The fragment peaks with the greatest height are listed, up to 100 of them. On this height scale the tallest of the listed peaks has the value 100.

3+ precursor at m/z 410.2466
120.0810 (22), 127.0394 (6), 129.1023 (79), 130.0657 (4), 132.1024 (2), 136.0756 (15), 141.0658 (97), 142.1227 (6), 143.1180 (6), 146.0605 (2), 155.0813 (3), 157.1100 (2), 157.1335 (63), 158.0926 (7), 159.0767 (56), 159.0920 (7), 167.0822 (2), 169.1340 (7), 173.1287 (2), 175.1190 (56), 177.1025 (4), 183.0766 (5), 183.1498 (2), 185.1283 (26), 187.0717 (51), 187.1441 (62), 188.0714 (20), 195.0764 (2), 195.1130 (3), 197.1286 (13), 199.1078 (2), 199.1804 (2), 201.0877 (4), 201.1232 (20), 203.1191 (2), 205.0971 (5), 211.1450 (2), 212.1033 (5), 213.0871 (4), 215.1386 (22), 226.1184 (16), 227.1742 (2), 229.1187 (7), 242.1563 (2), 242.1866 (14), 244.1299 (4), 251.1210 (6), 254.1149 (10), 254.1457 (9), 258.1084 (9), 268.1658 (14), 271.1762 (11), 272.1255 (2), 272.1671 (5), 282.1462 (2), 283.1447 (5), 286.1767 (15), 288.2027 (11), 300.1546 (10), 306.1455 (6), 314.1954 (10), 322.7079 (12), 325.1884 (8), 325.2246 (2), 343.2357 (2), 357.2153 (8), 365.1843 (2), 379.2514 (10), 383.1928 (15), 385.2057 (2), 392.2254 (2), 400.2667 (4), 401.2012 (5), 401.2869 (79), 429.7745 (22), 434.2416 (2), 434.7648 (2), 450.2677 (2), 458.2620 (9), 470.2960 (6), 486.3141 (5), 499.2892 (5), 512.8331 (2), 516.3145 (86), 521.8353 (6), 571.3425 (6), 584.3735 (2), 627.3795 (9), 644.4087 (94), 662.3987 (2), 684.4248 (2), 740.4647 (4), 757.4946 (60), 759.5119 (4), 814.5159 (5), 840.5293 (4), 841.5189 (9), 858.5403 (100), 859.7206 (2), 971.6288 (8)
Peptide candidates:
1. ADAITLKDILR (very strong, 99%)
PTMs: none; Elemental formula: C54H97N15O17; Theoretical neutral mass: 1227.7187 Da; Explained intensity: 70%; Measured neutral mass: 1227.718 Da; Termini: one end was not made by the enzyme; Residues whose order the peaks leave open: A1-D2
Fragment annotation: 157.1100 = y1-H2O, 157.1335 = internal-AI-CO, 158.0926 = y1-NH3, 159.0767 = a2, 175.1190 = y1, 185.1283 = internal-AI, 187.0717 = b2, 187.1441 = internal-IT-CO, 197.1286 = internal-IT-H2O, 199.1804 = internal-IL-CO, 201.1232 = internal-DI-CO, 215.1386 = internal-IT, 227.1742 = internal-IL, 229.1187 = internal-DI, 242.1866 = internal-LK, 244.1299 = internal-KD, 258.1084 = b3, 268.1658 = internal-AIT-H2O, 271.1762 = y2-NH3, 286.1767 = internal-AIT, 288.2027 = y2, 300.1546 = internal-DAI, 314.1954 = y5-NH3^2+, 322.7079 = y5^2+, 325.2246 = internal-TLK-H2O, 343.2357 = internal-TLK, 357.2153 = b7^2+, 379.2514 = y6^2+, 401.2012 = internal-DAIT, 401.2869 = y3, 429.7745 = y7^2+, 458.2620 = internal-TLKD, 470.2960 = internal-LKDI, 486.3141 = y8^2+, 499.2892 = y4-NH3, 512.8331 = y9-H2O^2+, 516.3145 = y4, 521.8353 = y9^2+, 627.3795 = y5-NH3, 644.4087 = y5, 740.4647 = y6-NH3, 757.4946 = y6, 840.5293 = y7-H2O, 841.5189 = y7-NH3, 858.5403 = y7, 971.6288 = y8

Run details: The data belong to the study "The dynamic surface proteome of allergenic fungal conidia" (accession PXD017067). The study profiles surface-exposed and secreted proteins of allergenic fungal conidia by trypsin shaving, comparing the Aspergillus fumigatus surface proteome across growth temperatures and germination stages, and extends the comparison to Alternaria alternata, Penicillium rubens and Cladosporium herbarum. The sample: organism: Alternaria alternata; material: resting conidia. Cleaved with trypsin. Source instrument: Q Exactive.